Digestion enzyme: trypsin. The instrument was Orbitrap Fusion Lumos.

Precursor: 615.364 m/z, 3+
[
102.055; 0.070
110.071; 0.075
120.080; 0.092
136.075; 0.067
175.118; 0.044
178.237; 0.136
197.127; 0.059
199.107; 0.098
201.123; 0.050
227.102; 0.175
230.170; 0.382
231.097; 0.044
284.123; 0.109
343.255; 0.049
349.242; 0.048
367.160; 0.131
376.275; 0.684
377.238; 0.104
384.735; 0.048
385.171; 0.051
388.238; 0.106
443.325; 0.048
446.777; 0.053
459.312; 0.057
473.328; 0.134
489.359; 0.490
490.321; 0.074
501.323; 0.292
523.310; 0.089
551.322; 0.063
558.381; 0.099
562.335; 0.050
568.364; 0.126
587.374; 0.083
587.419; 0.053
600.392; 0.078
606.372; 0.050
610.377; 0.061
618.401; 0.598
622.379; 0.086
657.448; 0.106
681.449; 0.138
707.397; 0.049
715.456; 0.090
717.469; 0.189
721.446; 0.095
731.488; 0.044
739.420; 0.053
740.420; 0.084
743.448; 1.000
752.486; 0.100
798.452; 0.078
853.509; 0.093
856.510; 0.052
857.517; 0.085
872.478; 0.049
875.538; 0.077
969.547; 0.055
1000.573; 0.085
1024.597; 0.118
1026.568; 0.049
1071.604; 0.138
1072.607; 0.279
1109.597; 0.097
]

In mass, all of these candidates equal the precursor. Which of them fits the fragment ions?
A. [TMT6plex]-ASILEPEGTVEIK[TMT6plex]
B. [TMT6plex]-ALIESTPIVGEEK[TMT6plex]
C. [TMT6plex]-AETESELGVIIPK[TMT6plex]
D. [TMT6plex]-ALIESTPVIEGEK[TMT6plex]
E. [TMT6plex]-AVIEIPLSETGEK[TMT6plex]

Candidate A. Matched b and y ions: 11 for A, 4 for B, 2 for C, 5 for D and 2 for E.

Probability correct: 0.99
Marked peaks: 376.275 y1 | 489.359 y2 | 618.401 y3 | 717.469 y4 | 875.538 y6 | 551.322 y8++ | 388.238 b2 | 501.323 b3 | 743.448 b5 | 969.547 b7 | 1026.568 b8 | 600.392 y3-H2O | 1109.597 b9-H2O | 473.328 a3 | 715.456 a5 | 199.107 EP-CO internal | 201.123 SI internal | 227.102 EP internal | 284.123 PEG internal | 385.171 PEGT internal | 102.055 E immonium | 230.170 intact tag
Apparently also in the isolation window: [TMT6plex]-LGPALATGNVVVM[Oxidation]K[TMT6plex] (3+), giving 523.310 y2 | 568.364 b4 | 622.379 y3 | 681.449 b5 | 721.446 y4 | 752.486 b6 | 1024.597 b9